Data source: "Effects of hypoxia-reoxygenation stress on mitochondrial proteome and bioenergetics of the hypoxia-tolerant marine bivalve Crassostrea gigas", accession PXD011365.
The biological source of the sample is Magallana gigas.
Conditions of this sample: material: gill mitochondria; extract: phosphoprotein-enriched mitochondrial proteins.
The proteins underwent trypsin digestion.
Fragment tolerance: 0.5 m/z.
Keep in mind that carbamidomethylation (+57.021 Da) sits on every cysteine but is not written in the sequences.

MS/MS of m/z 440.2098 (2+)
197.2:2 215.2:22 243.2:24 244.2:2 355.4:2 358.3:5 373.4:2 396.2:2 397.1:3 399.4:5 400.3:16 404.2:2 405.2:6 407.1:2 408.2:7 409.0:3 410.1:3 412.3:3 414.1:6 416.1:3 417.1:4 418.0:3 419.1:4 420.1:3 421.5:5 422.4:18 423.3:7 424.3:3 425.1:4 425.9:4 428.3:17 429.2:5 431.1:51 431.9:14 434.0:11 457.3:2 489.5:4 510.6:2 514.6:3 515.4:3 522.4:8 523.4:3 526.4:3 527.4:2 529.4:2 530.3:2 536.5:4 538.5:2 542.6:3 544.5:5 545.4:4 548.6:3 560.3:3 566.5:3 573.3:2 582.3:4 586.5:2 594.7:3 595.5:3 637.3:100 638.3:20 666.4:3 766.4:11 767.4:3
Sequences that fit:
1) LEDVM(+15.99)EK	90%
Modified residues: oxidation on M5 | Molecular formula: C36H62N8O15S | Theoretical neutral mass: 878.4055 Da | Error: -0.6 ppm | Share of listed intensity explained: 55% | Observed mass: 878.405 Da | Residues the ladder does not order: M5-K7
Assignments: 215.2 a2, 243.2 b2, 358.3 b3, 405.2 y3-H2O, 423.3 y3, 424.3 y3 isotope, 431.1 parent-H2O^2, 457.3 b4, 522.4 y4, 523.4 y4 isotope, 637.3 y5, 638.3 y5 isotope, 766.4 y6, 767.4 y6 isotope